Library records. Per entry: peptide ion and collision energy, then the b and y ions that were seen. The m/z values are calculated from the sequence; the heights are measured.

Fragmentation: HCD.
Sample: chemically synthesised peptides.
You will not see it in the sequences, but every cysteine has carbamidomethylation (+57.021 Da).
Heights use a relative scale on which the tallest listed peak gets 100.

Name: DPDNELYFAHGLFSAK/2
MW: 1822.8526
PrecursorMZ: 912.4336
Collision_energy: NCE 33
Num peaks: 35
147.11 34 y1
213.09 47 b2
218.15 34 y2
305.18 51 y3
328.11 55 b3
442.16 43 b4
452.25 45 y4
489.26 2 y9²⁺
565.33 16 y5
570.80 5 y10²⁺
571.20 100 b5
622.36 78 y6
627.34 7 y11²⁺
630.27 5 b11²⁺
684.28 43 b6
686.81 1 b12²⁺
691.86 3 y12²⁺
748.88 13 y13²⁺
759.41 68 y7
806.39 6 y14²⁺
830.45 58 y8
847.35 17 b7
854.92 35 y15²⁺
977.52 78 y9
1065.45 5 b9
1140.58 90 y10
1202.51 4 b10
1253.67 62 y11
1259.53 4 b11
1372.62 5 b12
1382.71 13 y12
1496.75 8 y13
1519.69 2 b13
1611.78 4 y14
1677.75 1 b15

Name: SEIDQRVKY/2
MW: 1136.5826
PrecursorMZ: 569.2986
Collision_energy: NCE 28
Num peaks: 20
182.08 18 y1
217.08 100 b2
310.18 20 y2
330.17 11 b3
347.21 7 y5²⁺
365.18 4 b6²⁺
404.72 5 y6²⁺
409.24 3 y3
445.19 9 b4
461.26 61 y7²⁺
478.76 15 b8²⁺
525.78 11 y8²⁺
565.35 9 y4
693.40 53 y5
729.35 14 b6
808.43 79 y6
828.42 35 b7
921.52 64 y7
956.52 12 b8
1050.56 2 y8

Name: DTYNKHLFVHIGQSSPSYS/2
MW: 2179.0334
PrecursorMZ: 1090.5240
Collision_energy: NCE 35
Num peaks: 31
217.08 10 b2
269.11 26 y2
356.15 7 y3
380.15 6 b3
453.20 100 y4
494.19 8 b4
540.23 13 y5
622.28 4 b5
628.31 16 b10²⁺
684.86 8 b11²⁺
713.37 8 b12²⁺
759.34 6 b6
777.40 11 b13²⁺
820.91 6 b14²⁺
864.43 7 b15²⁺
872.43 25 b7
925.43 4 y9
956.47 4 b17²⁺
982.49 2 y17²⁺
1019.49 13 b8
1033.01 3 y18²⁺
1038.00 5 b18²⁺
1062.49 23 y10
1118.56 18 b9
1161.55 5 y11
1255.62 15 b10
1308.62 6 y12
1368.71 6 b11
1421.71 4 y13
1425.73 2 b12
1558.76 3 y14

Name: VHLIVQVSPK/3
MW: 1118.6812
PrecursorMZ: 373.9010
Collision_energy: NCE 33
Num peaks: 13
147.11 28 y1
237.13 50 b2
244.17 61 y2
331.20 31 y3
350.22 100 b3
430.27 13 y4
463.30 32 b4
487.30 1 b9²⁺
558.32 6 y5
562.37 11 b5
657.39 1 y6
690.43 2 b6
770.48 4 y7

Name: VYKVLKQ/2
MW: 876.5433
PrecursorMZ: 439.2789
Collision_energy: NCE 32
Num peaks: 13
147.08 100 y1
263.14 13 b2
275.17 49 y2
308.21 16 y5²⁺
388.26 31 y3
389.74 15 y6²⁺
391.23 19 b3
487.32 33 y4
490.30 23 b4
603.39 9 b5
615.42 76 y5
731.48 3 b6
778.48 31 y6

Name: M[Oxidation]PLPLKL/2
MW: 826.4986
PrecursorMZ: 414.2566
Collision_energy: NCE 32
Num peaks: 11
132.10 22 y1
245.10 39 b2
260.20 85 y2
340.74 7 y6²⁺
358.18 51 b3
373.28 9 y3
455.23 7 b4
470.33 100 y4
568.32 11 b5
583.42 19 y5
680.47 16 y6

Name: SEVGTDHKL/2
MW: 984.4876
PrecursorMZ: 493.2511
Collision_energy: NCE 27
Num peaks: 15
217.08 100 b2
260.20 7 y2
316.15 10 b3
335.68 3 y6²⁺
373.17 3 b4
385.21 44 y7²⁺
397.26 15 y3
427.70 2 b8²⁺
449.74 5 y8²⁺
512.28 4 y4
613.33 8 y5
670.35 72 y6
726.31 2 b7
769.42 64 y7
854.40 1 b8

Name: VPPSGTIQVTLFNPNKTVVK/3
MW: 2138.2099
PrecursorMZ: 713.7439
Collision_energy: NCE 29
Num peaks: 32
147.11 9 y1
173.13 1 y3²⁺
197.13 24 b2
246.18 6 y2
345.25 2 y3
393.25 6 y7²⁺
438.23 2 b5
446.30 2 y4
450.27 2 y8²⁺
523.80 1 y9²⁺
574.39 1 y5
580.35 1 y10²⁺
630.87 2 y11²⁺
680.40 2 y12²⁺
744.43 1 y13²⁺
780.43 6 b8
785.49 17 y7
800.97 2 y14²⁺
879.49 2 b9
880.01 6 y16²⁺
897.99 4 b17²⁺
899.53 11 y8
923.53 9 y17²⁺
947.53 2 b18²⁺
972.05 100 y18²⁺
980.54 1 b10
1020.58 6 y19²⁺
1046.60 11 y9
1159.68 6 y10
1260.73 9 y11
1359.80 4 y12
1487.86 2 y13

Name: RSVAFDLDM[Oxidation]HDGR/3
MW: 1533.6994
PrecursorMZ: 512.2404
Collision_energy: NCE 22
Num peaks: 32
175.12 3 y1
232.14 36 y2
242.62 11 y4²⁺
281.16 1 b5²⁺
316.13 67 y5²⁺
338.67 3 b6²⁺
343.21 2 b3
347.17 13 y3
373.65 18 y6²⁺
395.22 4 b7²⁺
414.25 13 b4
430.19 100 y7²⁺
452.73 5 b8²⁺
484.23 27 y4
487.70 6 y8²⁺
526.25 5 b9²⁺
561.24 2 y9²⁺
561.31 10 b5
594.78 7 b10²⁺
596.76 1 y10²⁺
631.26 9 y5
646.29 3 y11²⁺
652.29 57 b11²⁺
676.34 82 b6
680.80 3 b12²⁺
689.81 6 y12²⁺
746.29 15 y6
789.43 8 b7
859.37 3 y7
904.45 31 b8
974.40 2 y8
1051.49 4 b9

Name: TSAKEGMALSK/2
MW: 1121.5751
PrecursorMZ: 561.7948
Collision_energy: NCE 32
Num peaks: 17
147.11 100 y1
189.09 37 b2
234.14 80 y2
260.12 6 b3
347.23 18 y3
418.27 11 y4
432.24 26 y8²⁺
467.75 75 y9²⁺
511.27 82 y10²⁺
517.26 31 b5
606.33 57 y6
735.37 92 y7
776.36 40 b8
863.47 43 y8
889.44 24 b9
934.50 39 y9
976.48 19 b10

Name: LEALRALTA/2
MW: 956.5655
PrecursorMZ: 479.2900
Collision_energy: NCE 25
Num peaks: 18
191.10 52 y2
243.13 99 b2
304.19 1 y3
314.17 16 b3
327.70 4 b6²⁺
358.23 2 y7²⁺
384.24 8 b7²⁺
422.75 1 y8²⁺
427.26 1 b4
434.77 16 b8²⁺
531.32 9 y5
583.36 4 b5
644.41 13 y6
654.39 6 b6
715.45 100 y7
767.48 30 b7
844.49 21 y8
868.53 5 b8

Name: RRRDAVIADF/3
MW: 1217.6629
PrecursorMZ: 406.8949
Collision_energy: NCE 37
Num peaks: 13
157.11 3 b2²⁺
166.09 100 y1
235.16 20 b3²⁺
281.11 15 y2
292.67 14 b4²⁺
313.21 7 b2
328.19 48 b5²⁺
377.73 70 b6²⁺
434.27 37 b7²⁺
469.31 3 b3
469.79 25 b8²⁺
527.30 13 b9²⁺
754.44 3 b6

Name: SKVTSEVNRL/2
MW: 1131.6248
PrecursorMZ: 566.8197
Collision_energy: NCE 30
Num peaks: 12
132.10 7 y1
216.13 63 b2
315.20 34 b3
402.25 6 y3
416.25 9 b4
501.31 8 y4
503.28 3 b5
523.30 10 y9²⁺
630.36 11 y5
717.39 31 y6
818.44 100 y7
917.51 86 y8